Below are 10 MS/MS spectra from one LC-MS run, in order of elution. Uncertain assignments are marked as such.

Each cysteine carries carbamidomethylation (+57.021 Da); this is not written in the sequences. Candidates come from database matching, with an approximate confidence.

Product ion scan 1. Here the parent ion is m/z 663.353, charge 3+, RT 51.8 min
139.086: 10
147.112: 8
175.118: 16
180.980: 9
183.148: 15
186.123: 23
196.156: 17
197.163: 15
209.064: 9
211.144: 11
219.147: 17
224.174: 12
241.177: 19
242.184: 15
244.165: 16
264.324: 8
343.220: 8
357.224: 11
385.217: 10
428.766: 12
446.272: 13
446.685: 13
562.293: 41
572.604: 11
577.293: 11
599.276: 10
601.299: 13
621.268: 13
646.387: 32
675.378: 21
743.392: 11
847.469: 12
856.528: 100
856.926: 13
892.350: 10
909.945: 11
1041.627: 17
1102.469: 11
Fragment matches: 147.112 -> y1 +K; 244.165 -> y2 +P; 743.392 -> y7; 242.184 -> b2 +IK; 856.528 -> b8; 428.766 -> b8++; 224.174 -> b2-H2O
Top hit: IKIMSLLGEMQADEALPK selected as M+1, 0.60 or IKIMSLLGEMQ(+0.98)ADEALPK, 0.10 or something unlisted, 0.30
Deamidation and a 13C precursor both add about 1 Da.

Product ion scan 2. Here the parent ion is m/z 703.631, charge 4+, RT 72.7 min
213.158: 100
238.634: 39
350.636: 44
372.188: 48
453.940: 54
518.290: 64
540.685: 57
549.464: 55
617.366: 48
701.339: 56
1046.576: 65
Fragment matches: 518.290 -> y4; 617.366 -> y5 +V; 1046.576 -> y10; 213.158 -> b2 +IV
Top hit: IVVGENRPFPTGQAQGITGGTLVTIER selected as M+1, 0.55 or something unlisted, 0.45

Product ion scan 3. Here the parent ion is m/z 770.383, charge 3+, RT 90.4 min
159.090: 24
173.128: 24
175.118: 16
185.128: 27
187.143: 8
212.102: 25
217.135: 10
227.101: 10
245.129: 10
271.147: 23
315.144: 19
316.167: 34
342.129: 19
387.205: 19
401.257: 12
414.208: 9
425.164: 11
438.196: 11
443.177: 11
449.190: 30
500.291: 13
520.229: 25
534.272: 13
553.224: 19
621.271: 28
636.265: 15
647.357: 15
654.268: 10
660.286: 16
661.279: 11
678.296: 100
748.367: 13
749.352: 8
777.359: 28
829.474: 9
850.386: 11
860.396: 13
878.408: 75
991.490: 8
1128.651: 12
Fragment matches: 175.118 -> y1 +R; 449.190 -> y4 +GCG; 520.229 -> y5 +A; 621.271 -> y6 +T; 678.296 -> y7 +G; 777.359 -> y8 +V; 878.408 -> y9 +T; 991.490 -> y10 +I; 185.128 -> b2 +LA; 316.167 -> b3 +M; 500.291 -> b5 +IA; 647.357 -> b6 +F; 660.286 -> y7-H2O; 661.279 -> y7-NH3; 860.396 -> y9-H2O; 212.102 -> internal PN; 217.135 -> internal MI-CO; 245.129 -> internal MI; 387.205 -> internal AMIA
Top hit: LAMIAFPNP(+15.99)EDTITVGTAGCGR selected as M+2, 0.45 or LAMIAFP(+15.99)NPEDTITVGTAGCGR selected as M+2, 0.45 or something unlisted, 0.10
The peaks do not settle the modification site.

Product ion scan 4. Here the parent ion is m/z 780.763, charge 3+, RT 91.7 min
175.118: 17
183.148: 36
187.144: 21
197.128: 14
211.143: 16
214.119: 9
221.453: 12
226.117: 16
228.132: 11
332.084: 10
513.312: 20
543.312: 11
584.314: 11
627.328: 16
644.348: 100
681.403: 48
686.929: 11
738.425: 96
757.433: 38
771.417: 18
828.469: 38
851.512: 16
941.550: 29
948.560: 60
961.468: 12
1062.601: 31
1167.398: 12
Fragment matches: 175.118 -> y1 +R; 513.312 -> y5; 681.403 -> y7 +PA; 738.425 -> y8 +G; 851.512 -> y9 +L; 948.560 -> y10 +P; 1062.601 -> y11 +N; 543.312 -> b5; 771.417 -> b7 +ID; 183.148 -> internal PL-CO; 211.143 -> internal PL; 226.117 -> internal GPA; 228.132 -> internal IN
Top hit: SVDKLIDFSASINPLGPAPGALR selected as M+2, 0.90

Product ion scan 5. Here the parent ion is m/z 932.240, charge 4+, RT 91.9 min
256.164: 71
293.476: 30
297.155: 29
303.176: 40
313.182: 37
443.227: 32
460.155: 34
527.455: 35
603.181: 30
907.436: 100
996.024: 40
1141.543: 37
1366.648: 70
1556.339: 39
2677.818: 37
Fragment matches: 303.176 -> y2 +QR; 907.436 -> y8; 1141.543 -> y10 +AY; 1366.648 -> y12 +PQ; 256.164 -> b3 +AAI; 297.155 -> internal PQA
Top hit: AAILGIDVDAHLIGKTEGEIVEIPQAYPASHPDQR selected as M+2, 0.60 or something unlisted, 0.40

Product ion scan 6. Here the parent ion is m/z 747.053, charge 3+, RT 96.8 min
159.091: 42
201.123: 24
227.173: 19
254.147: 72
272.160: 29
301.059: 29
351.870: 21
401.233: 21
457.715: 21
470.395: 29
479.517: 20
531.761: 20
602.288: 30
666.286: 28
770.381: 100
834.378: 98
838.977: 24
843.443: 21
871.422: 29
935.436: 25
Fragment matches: 666.286 -> y5; 834.378 -> y7 +PA; 935.436 -> y8 +T; 272.160 -> b3 +ASL; 770.381 -> y7-CH4SO; 254.147 -> b3-H2O; 201.123 -> internal SL; 159.091 -> imm(W)
Top hit: ASLLSSYGAQLVLTPAWEGM(+15.99)K selected as M+1, 0.55 or ASLLSSYGAQLVLTPAW(+15.99)EGMK selected as M+1, 0.05 or something unlisted, 0.40
The peaks do not settle the modification site.

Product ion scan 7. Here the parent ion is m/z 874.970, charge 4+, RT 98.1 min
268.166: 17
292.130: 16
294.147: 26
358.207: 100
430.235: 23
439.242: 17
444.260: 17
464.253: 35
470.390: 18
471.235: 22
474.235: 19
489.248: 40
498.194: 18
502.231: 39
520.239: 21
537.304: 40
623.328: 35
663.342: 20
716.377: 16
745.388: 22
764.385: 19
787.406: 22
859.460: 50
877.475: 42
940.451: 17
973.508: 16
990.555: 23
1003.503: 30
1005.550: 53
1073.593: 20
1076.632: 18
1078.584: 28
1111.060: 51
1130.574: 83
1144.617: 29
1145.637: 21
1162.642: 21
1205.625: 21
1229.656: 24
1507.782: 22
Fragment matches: 294.147 -> y2 +M(+15.99)K; 464.253 -> y4 +AV; 764.385 -> b7; 877.475 -> b8 +L; 439.242 -> b8++; 990.555 -> b9 +L; 1162.642 -> b11 +TA; 973.508 -> b29+++; 859.460 -> b8-H2O; 430.235 -> b8-H2O++; 1073.593 -> b10-H2O; 537.304 -> b10-H2O++; 1507.782 -> b30-NH3++; 268.166 -> internal PIG; 292.130 -> internal GFS; 663.342 -> internal PHSDIL
Top hit: TIPHSDILLTAIPIGGFSLADGGEADDKIIAVM(+15.99)K selected as M+2, 0.60 or something unlisted, 0.40

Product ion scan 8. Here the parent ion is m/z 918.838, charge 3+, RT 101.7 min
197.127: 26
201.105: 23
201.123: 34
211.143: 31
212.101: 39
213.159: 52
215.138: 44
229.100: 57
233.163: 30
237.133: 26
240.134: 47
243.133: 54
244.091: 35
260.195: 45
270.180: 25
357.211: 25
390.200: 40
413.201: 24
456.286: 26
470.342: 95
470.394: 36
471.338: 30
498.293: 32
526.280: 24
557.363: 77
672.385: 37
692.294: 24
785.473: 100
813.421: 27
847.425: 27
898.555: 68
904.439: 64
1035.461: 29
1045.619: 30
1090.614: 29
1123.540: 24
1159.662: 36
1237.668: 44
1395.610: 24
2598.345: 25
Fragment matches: 260.195 -> y2 +LK; 557.363 -> y5 +SPI; 672.385 -> y6 +D; 785.473 -> y7 +I; 898.555 -> y8 +I; 1045.619 -> y9 +F; 1159.662 -> y10 +N; 213.159 -> b2 +IV; 270.180 -> b3 +G; 1090.614 -> b11; 357.211 -> internal VGTV; 413.201 -> internal IDSP
Top hit: IVGTVVVHN(+0.98)GLFQTENFIIDSPILK, 0.90

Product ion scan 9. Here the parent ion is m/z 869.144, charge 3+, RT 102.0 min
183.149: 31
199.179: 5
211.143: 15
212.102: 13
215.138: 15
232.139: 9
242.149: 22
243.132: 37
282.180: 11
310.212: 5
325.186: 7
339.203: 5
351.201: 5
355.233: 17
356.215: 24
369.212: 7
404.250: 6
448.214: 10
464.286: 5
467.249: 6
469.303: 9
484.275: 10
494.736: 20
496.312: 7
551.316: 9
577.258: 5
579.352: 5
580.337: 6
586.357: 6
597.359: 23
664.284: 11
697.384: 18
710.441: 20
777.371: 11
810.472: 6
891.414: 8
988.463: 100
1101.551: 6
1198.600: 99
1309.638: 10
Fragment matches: 232.139 -> y2 +GR; 448.214 -> y4 +SE; 577.258 -> y5 +E; 664.284 -> y6 +S; 777.371 -> y7 +L; 891.414 -> y8 +N; 988.463 -> y9 +P; 494.736 -> y9++; 1101.551 -> y10 +I; 1198.600 -> y11 +P; 243.132 -> b2 +IE; 356.215 -> b3 +I; 469.303 -> b4 +L; 597.359 -> b5 +Q; 710.441 -> b6 +L; 1309.638 -> y12-NH3; 579.352 -> b5-H2O; 580.337 -> b5-NH3; 215.138 -> a2; 183.149 -> internal LP-CO; 211.143 -> internal LP; 212.102 -> internal PN; 242.149 -> internal LQ; 282.180 -> internal PLA; 325.186 -> internal IPN; 339.203 -> internal QLP; 355.233 -> internal ILQ; 369.212 -> internal PLAS; 484.275 -> internal EILQ
Top hit: IEILQLPLASSLQPIPNLSESEGR selected as M+1, 0.99

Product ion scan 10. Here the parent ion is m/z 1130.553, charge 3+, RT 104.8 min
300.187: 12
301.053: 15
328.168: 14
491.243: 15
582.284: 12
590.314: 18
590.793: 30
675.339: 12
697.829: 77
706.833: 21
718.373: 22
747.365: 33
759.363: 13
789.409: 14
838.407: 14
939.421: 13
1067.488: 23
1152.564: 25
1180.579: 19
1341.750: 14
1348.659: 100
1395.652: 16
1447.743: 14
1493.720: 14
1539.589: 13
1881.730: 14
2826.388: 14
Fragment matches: 491.243 -> y4; 590.314 -> y5 +V; 718.373 -> y7 +GA; 789.409 -> y8 +A; 1152.564 -> y11 +SFE; 1348.659 -> y13 +PV; 1447.743 -> y14 +V; 939.421 -> b8; 1067.488 -> b9 +Q; 1180.579 -> b10 +L; 590.793 -> b10++; 706.833 -> b12++ +MT; 582.284 -> b10-NH3++; 1395.652 -> b12-NH3; 697.829 -> b12-H2O++; 1493.720 -> b13-H2O; 747.365 -> b13-H2O++
Top hit: DMVQNHLTQLMTVVAMEVPVSFEAGAVQSEK selected as M+1, 0.90

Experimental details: Sample origin: Nitrospira moscoviensis. Conditions of this sample: run type: fraction series; strain: M-1; genome: NZ_CP011801.1; material: cells; medium: NOB mineral salts medium with nitrite; setting: membrane bioreactor, steady state; extract: soluble protein fraction, high pH reversed-phase fractionated; fraction: high pH fraction 7. Protein digestion was performed with trypsin. MS instrument: Q Exactive.